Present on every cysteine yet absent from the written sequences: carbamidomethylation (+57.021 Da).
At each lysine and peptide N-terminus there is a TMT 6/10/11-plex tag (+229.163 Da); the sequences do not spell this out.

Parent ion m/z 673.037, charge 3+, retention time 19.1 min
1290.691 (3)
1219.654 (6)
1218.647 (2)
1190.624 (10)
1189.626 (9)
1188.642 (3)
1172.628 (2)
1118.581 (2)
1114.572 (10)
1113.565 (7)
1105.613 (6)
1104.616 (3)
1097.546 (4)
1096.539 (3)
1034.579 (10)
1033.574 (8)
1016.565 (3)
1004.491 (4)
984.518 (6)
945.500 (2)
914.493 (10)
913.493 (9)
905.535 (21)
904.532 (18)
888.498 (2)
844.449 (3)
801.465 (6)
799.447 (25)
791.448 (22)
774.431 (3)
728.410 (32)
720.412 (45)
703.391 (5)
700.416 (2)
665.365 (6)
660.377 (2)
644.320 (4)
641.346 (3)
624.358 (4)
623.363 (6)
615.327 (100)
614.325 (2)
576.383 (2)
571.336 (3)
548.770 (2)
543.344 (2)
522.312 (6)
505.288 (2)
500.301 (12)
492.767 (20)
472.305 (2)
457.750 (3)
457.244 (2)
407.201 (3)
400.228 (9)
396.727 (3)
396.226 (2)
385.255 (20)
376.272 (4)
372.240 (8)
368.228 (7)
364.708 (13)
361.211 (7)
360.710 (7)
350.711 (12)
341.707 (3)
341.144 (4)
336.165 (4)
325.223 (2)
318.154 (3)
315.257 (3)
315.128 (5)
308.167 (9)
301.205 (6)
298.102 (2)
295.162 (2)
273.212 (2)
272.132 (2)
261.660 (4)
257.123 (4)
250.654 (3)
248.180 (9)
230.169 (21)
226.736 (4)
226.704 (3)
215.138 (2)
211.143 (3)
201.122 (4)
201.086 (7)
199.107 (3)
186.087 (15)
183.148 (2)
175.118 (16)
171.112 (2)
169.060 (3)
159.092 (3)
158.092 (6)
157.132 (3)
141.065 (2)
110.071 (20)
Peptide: AAQDIANAELAPTHPIR, probability 0.99
Formula: C85[13C]4H146N25[15N]O27
Intensity explained: 66%
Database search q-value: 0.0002
Peak assignments: b4+ (615.327), y6+ (720.412), b5+ (728.410), b6+ (799.447), y7+ (791.448), tag ion (230.169), imm H (110.071), y3+ (385.255), y8+ (904.532), y1+ (175.118), int AN (186.087), b3+ (500.301), b9+ isotope (1114.572), b7+ isotope (914.493), b7+ (913.493), b2+ (372.240), y9+ (1033.574), b9+ (1113.565), y6++ (360.710), int AE (201.086), y3-NH3+ (368.228), y4+ (522.312), y5+ (623.363), b8+ (984.518), y1-NH3+ (158.092), b1+ (301.205), y6-NH3+ (703.391), int AQD (315.128), y4++ (261.660), int ANA (257.123), int PTH (336.165), y5+ isotope (624.358), b9-NH3+ isotope (1097.546), int PTH-H2O (318.154), int APTH (407.201), y10+ (1104.616), b9-NH3+ (1096.539), int PT (199.107), int PI (211.143), a5+ (700.416), int PT-CO (171.112), y7++ (396.226), a3+ (472.305), int PI-CO (183.148), y11+ (1218.647), y4-NH3+ (505.288), a1+ (273.212)

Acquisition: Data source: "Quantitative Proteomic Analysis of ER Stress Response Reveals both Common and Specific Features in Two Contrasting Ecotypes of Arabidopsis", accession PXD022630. Derived from Arabidopsis thaliana. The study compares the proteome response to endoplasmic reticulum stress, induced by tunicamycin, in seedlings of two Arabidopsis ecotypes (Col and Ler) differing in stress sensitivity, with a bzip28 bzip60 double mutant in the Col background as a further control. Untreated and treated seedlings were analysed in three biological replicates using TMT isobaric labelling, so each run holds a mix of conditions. Conditions of this sample: material: whole seedlings. Proteins were digested with trypsin. Instrument used: Q Exactive. Fragmentation used: HCD.